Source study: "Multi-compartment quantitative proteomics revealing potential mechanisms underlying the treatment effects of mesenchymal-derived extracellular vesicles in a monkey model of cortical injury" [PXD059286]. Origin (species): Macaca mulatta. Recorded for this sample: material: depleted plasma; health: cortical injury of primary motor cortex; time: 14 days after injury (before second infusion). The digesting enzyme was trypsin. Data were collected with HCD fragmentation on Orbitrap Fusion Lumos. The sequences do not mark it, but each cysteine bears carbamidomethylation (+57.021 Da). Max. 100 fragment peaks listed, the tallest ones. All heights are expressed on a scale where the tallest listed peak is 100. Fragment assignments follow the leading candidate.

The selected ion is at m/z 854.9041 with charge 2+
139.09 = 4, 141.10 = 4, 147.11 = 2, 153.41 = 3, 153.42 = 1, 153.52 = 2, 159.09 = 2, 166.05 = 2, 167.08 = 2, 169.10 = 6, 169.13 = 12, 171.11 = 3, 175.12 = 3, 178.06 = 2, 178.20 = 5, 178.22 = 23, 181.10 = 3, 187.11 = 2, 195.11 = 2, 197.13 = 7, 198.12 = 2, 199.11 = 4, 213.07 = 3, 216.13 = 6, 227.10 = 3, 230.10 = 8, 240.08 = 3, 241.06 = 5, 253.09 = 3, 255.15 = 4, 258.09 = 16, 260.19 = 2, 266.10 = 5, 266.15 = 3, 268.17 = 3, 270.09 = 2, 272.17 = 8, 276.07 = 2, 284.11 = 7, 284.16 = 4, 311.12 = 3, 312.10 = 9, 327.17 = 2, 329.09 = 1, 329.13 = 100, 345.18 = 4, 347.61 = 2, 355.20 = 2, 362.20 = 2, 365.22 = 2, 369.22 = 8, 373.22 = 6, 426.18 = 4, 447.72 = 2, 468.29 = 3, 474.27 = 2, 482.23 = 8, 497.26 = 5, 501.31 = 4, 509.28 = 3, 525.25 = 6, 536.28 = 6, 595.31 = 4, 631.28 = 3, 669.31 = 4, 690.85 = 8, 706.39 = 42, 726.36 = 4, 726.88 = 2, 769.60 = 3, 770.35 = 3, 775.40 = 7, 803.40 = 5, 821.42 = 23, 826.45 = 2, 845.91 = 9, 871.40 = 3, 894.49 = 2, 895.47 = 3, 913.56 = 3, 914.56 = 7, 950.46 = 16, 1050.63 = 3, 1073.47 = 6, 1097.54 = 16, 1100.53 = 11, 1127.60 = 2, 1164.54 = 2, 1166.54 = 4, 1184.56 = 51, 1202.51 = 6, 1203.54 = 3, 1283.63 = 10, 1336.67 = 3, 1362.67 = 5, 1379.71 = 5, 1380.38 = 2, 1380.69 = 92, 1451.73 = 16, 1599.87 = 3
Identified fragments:
- y1 +R, 175.12
- y2 +P, 272.17
- y3 +T, 373.22
- y4 +Y, 536.28
- y6 +GI, 706.39
- y7 +N[Deamidated], 821.42
- y8 +E, 950.46
- y9 +F, 1097.54
- y10 +S, 1184.56
- y11 +V, 1283.63
- y12 +P, 1380.69
- y12++, 690.85
- y13 +A, 1451.73
- y13++, 726.36
- b2 +CP, 258.09
- b3 +A, 329.13
- b4 +P, 426.18
- b5 +V, 525.25
- y2-NH3, 255.15
- y7-H2O, 803.40
- y12-H2O, 1362.67
- b2-H2O, 240.08
- b3-H2O, 311.12
- a2, 230.10
- a5, 497.26
- p-H2O++, 845.91
- int. PA-CO, 141.10
- int. PA, 169.10
- int. PV-CO, 169.13
- int. GI, 171.11
- int. TP-H2O, 181.10
- int. VS, 187.11
- int. PV, 197.13
- int. TP, 199.11
- int. PAP, 266.15
- int. APV, 268.17
- int. PVS, 284.16
- int. APVS, 355.20
- int. PAPV, 365.22
Rank 1: CPAPVSFEN[Deamidated]GIYTPR
How sure: confident
Elemental formula: C76H113N19O24S
Intensity explained: 69%
Backbone bonds with an ion: 12 of 14
Taxon: Macaca mulatta
Residues the ladder does not order: C1-P2, G10-I11